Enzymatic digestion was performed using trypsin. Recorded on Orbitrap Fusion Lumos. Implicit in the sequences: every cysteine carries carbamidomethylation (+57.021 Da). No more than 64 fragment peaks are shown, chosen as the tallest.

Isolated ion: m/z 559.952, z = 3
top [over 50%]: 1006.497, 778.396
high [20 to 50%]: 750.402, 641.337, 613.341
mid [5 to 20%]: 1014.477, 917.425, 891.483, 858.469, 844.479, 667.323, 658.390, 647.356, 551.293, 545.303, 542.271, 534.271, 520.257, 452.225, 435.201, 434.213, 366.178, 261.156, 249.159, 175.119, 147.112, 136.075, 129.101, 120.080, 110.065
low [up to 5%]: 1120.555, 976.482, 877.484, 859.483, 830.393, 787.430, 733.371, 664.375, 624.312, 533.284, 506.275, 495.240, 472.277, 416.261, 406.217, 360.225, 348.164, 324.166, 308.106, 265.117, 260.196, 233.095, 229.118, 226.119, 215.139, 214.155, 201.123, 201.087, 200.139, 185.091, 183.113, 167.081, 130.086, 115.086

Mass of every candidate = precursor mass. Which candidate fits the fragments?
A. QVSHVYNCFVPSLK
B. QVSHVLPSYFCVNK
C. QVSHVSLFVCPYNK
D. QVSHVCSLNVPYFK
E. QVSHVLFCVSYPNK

The answer is B.

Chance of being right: 0.99
Identified fragments:
Imm-F	120.080
y1-H2O	129.101
y1-NH3	130.086
Imm-Y	136.075
y1	147.112
a2	200.139
y2	261.156
int. VSH	324.166
y3	360.225
b4-H2O	434.213
b4-NH3	435.201
b4	452.225
b9^2	506.275
y4	520.257
b5-H2O	533.284
b5-NH3	534.271
b5	551.293
b6-NH3	647.356
b6	664.375
y5	667.323
y6	830.393
y7	917.425
y8	1014.477